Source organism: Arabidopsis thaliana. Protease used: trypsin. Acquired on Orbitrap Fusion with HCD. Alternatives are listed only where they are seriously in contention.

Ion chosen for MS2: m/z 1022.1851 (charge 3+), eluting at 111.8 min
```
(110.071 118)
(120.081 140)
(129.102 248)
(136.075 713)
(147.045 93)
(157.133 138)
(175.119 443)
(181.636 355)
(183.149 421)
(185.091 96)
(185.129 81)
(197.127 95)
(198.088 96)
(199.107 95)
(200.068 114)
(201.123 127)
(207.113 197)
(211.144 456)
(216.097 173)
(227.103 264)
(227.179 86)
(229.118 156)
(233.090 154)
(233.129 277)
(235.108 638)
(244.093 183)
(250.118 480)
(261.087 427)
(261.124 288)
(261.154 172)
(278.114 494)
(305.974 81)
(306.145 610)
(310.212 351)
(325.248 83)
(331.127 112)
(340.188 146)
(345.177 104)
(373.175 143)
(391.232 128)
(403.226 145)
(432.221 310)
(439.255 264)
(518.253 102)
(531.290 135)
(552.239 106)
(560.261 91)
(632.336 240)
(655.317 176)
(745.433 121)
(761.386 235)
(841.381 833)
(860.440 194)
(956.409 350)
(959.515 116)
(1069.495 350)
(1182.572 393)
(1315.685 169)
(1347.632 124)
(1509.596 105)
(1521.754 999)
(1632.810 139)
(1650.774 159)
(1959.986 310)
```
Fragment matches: 110.071 is imm H, 136.075 is imm Y, 157.133 is int. AI-CO, 175.119 is y1, 183.149 is int. PI-CO, 185.129 is int. AI, 197.127 is int. VP, 198.088 is int. SQ-H2O, 199.107 is int. EP-CO, 201.123 is int. IS, 207.113 is a2, 211.144 is int. PI, 216.097 is int. SQ, 227.103 is int. EP, 229.118 is int. VE, 235.108 is b2, 244.093 is int. QD, 306.145 is b3, 310.212 is int. LVP, 331.127 is int. SQD, 340.188 is int. PEI, 403.226 is y3, 439.255 is int. PIVE, 518.253 is y4, 655.317 is y5, 761.386 is y13^2, 841.381 is y7, 956.409 is y8, 1069.495 is y9, 1182.572 is y10, 1315.685 is b13, 1521.754 is y13, 1632.810 is y14-H2O, 1650.774 is y14, 1959.986 is y17
Assignment: YAAISQDSGLVPIVEPEILLDGEHDIDR (confidence 99%)
Calculated mass: 3063.5401 Da | Mass error: -2.1 ppm | Precursor neutral mass: 3063.533 Da